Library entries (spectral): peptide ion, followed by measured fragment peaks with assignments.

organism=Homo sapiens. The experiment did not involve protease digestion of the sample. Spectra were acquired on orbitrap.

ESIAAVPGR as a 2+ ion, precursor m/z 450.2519
70.066 ... 31 <imm(P)>
72.082 ... 19 <imm(V)>
74.061 ... 7
84.045 ... 5 <imm(E-H2O)>
84.082 ... 5
86.097 ... 98 <imm(L/I)>
102.055 ... 7 <a1>
110.072 ... 6
120.081 ... 12
129.103 ... 10
130.086 ... 6
136.076 ... 3
143.082 ... 4 <int. AA>
157.134 ... 5 <int. IA-CO>
159.113 ... 7
169.134 ... 13 <int. VP-CO>
171.077 ... 4
173.104 ... 3
173.129 ... 9 <int. SI-CO>
175.073 ... 5
175.120 ... 16 <y1>
181.061 ... 3
183.113 ... 5 <int. SI-H2O>
185.092 ... 4
185.128 ... 7 <int. IA>
187.108 ... 4
189.088 ... 7 <a2>
197.129 ... 8 <int. VP>
199.072 ... 17 <b2-H2O>
201.124 ... 23 <int. SI>
203.103 ... 3
217.082 ... 14 <b2>
229.165 ... 3
266.150 ... 7
276.167 ... 3
284.161 ... 8
294.145 ... 9
312.158 ... 44 <b3-H2O>
313.118 ... 9
313.187 ... 3
329.193 ... 62 <y3>
330.546 ... 4
355.199 ... 3
355.242 ... 4
383.193 ... 24 <b4-H2O>
428.262 ... 41 <y4>
454.231 ... 9 <b5-H2O>
460.186 ... 7
467.237 ... 5
475.300 ... 6
499.299 ... 83 <y5>
501.314 ... 5
529.306 ... 6
570.337 ... 100 <y6>
588.385 ... 5
615.358 ... 5
683.421 ... 14 <y7>
689.342 ... 3
703.411 ... 19
713.392 ... 4
762.421 ... 3
802.478 ... 6
990.473 ... 5
1047.502 ... 9
Probability: 0.99

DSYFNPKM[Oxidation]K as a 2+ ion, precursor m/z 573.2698
84.044 ... 3
84.081 ... 8 <imm(K-NH3)>
86.097 ... 9
88.040 ... 4 <a1>
102.055 ... 3
110.072 ... 3
120.081 ... 17 <imm(F)>
129.103 ... 18 <y1-H2O>
130.050 ... 3
130.087 ... 5 <y1-NH3>
136.076 ... 100 <imm(Y)>
143.118 ... 3
147.113 ... 6 <y1>
150.092 ... 11
173.105 ... 3
175.072 ... 17 <a2>
175.120 ... 14
201.123 ... 4
203.066 ... 11 <b2>
216.693 ... 5
223.108 ... 7
226.155 ... 20 <int. PK>
230.150 ... 4 <y2-CH4SO>
262.118 ... 3 <int. FN>
276.136 ... 2 <y2-H2O>
283.144 ... 10 <int. YF-CO>
294.148 ... 14 <y2>
311.140 ... 5 <int. YF>
320.124 ... 4
322.187 ... 4
340.196 ... 3 <int. NPK>
344.193 ... 3
348.119 ... 29 <b3-H2O>
366.129 ... 12 <b3>
373.192 ... 5 <int. PKM[Oxidation]>
390.710 ... 5 <y6++>
391.201 ... 4
422.243 ... 7 <y3>
440.238 ... 4
455.297 ... 20 <y4-CH4SO>
490.790 ... 4
519.296 ... 45 <y4>
556.319 ... 3
563.334 ... 3
569.342 ... 14 <y5-CH4SO>
615.326 ... 3
616.310 ... 5 <y5-NH3>
633.340 ... 26 <y5>
699.379 ... 3
716.410 ... 26 <y6-CH4SO>
763.385 ... 4 <y6-NH3>
780.408 ... 37 <y6>
879.480 ... 8
880.472 ... 3
943.467 ... 33 <y7>
966.509 ... 3 <y8-CH4SO>
974.527 ... 4
1025.390 ... 2
1030.497 ... 11 <y8>
1063.522 ... 3
1065.526 ... 18
1081.531 ... 14
1127.526 ... 9
1145.522 ... 53 <prec>
Probability: 0.99

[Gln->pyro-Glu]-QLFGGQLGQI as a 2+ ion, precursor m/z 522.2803
72.593 ... 1
75.056 ... 3
84.045 ... 14 <a1>
86.097 ... 48 <imm(L/I)>
101.072 ... 16 <imm(Q)>
103.055 ... 1
115.051 ... 2 <int. GG>
120.081 ... 100 <imm(F)>
129.066 ... 4
132.077 ... 1
132.102 ... 30 <y1>
141.067 ... 1
167.056 ... 5
171.112 ... 1 <int. LG>
186.088 ... 24 <int. GQ>
197.129 ... 22 <a2>
205.098 ... 4 <int. FG>
223.063 ... 2
225.123 ... 5 <b2>
242.150 ... 12 <y2-H2O>
243.108 ... 24 <int. GGQ>
243.134 ... 13 <y2-NH3>
254.150 ... 5
260.161 ... 3 <y2>
262.118 ... 1 <int. FGG>
279.145 ... 6
289.159 ... 1
299.061 ... 5
299.172 ... 11 <y3-H2O>
300.155 ... 11 <y3-NH3>
302.060 ... 7
311.171 ... 5
317.183 ... 5 <y3>
328.196 ... 1
339.164 ... 2
344.197 ... 3 <a3>
346.972 ... 1
356.193 ... 7 <int. GGQL>
362.028 ... 1
368.196 ... 2
372.193 ... 18 <b3>
390.178 ... 19 <int. FGGQ>
413.223 ... 3
418.033 ... 3
418.992 ... 3
429.214 ... 11 <b4>
458.241 ... 11 <a5>
467.223 ... 2
475.265 ... 2
486.237 ... 16 <b5>
503.262 ... 11
524.248 ... 1
541.272 ... 1
560.281 ... 3
599.120 ... 11
601.110 ... 12
614.288 ... 11 <b6>
694.942 ... 3
727.373 ... 12 <b7>
Probability: 0.98

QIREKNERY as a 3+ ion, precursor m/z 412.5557
86.097 ... 2 <imm(L/I)>
87.056 ... 2 <imm(N)>
101.072 ... 2 <a1>
129.066 ... 1
129.103 ... 7
136.076 ... 6 <imm(Y)>
175.118 ... 1
182.081 ... 2 <y1>
196.145 ... 2
197.129 ... 7
214.155 ... 2 <a2>
218.021 ... 2
304.163 ... 2
310.680 ... 2
338.183 ... 4 <y2>
352.528 ... 7
367.703 ... 1
381.227 ... 4 <b3-NH3>
395.202 ... 2
396.235 ... 3
401.209 ... 5
418.206 ... 2
449.212 ... 2 <y3-H2O>
467.226 ... 11 <y3>
472.766 ... 2
482.272 ... 4
509.284 ... 2 <b4-H2O>
510.269 ... 5 <b4-NH3>
519.769 ... 2
527.291 ... 5 <b4>
545.787 ... 1 <y8-NH3++>
564.237 ... 2 <y4-NH3>
581.271 ... 15 <y4>
582.264 ... 2
637.380 ... 5 <b5-H2O>
638.364 ... 4 <b5-NH3>
735.380 ... 7
752.406 ... 2 <b6-NH3>
831.447 ... 2
977.483 ... 3 <y7-NH3>
994.511 ... 12 <y7>
1037.553 ... 12 <b8-NH3>
1038.537 ... 3
1054.565 ... 36 <b8>
1107.595 ... 10 <y8>
1159.579 ... 4
1200.607 ... 26
1201.595 ... 4
1217.630 ... 100
1234.644 ... 7
Probability: 0.99

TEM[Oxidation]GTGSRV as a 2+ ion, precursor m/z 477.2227
70.066 ... 6
72.082 ... 9 <imm(V)>
74.061 ... 18 <a1>
84.045 ... 5 <imm(E-H2O)>
84.081 ... 20
86.097 ... 3
101.072 ... 6
102.056 ... 6 <imm(E)>
104.072 ... 3
110.072 ... 9
118.086 ... 3 <y1>
120.048 ... 3
129.103 ... 21
141.066 ... 5 <int. GT-H2O>
154.051 ... 6
159.077 ... 4 <int. GT>
159.092 ... 3
167.081 ... 3
168.065 ... 9
170.045 ... 2
171.076 ... 2
185.093 ... 12
187.071 ... 2
187.144 ... 3
195.077 ... 3
196.061 ... 3
203.103 ... 68 <a2>
205.065 ... 11 <int. M[Oxidation]G>
213.087 ... 5 <b2-H2O>
217.799 ... 5
231.099 ... 49 <b2>
235.074 ... 3
245.076 ... 3
251.144 ... 3 <y5-H2O++>
259.075 ... 4
279.133 ... 7
306.113 ... 3 <int. M[Oxidation]GT>
314.133 ... 2 <b3-CH4SO>
321.172 ... 9
331.071 ... 4
360.122 ... 3 <b3-H2O>
362.177 ... 5 <y7++>
375.135 ... 4
376.682 ... 4
378.131 ... 3 <b3>
386.686 ... 3
408.687 ... 3
417.144 ... 3 <b4-H2O>
418.243 ... 29 <y4>
436.216 ... 5
475.049 ... 2
495.834 ... 7
501.277 ... 9 <y5-H2O>
519.291 ... 15 <y5>
558.297 ... 8 <y6-H2O>
560.276 ... 3
576.311 ... 100 <y6>
632.317 ... 5
642.321 ... 3
659.348 ... 91 <y7-CH4SO>
705.339 ... 22 <y7-H2O>
720.362 ... 5
723.345 ... 74 <y7>
889.431 ... 33
Probability: 0.99